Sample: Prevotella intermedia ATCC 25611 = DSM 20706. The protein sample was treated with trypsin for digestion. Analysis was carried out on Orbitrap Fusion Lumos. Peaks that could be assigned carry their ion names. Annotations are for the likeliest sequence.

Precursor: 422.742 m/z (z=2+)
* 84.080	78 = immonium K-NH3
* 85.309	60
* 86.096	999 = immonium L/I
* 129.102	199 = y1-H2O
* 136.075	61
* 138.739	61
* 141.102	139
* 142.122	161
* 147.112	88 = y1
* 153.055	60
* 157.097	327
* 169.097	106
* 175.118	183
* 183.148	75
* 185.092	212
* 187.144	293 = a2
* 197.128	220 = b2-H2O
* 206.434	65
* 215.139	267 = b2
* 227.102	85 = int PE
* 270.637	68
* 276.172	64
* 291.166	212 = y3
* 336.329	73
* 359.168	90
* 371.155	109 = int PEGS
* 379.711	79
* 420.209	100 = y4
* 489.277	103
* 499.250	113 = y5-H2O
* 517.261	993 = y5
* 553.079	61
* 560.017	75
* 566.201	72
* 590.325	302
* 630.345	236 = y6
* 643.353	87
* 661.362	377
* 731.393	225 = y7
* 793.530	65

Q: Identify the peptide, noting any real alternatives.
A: ITIPEGSK - 99%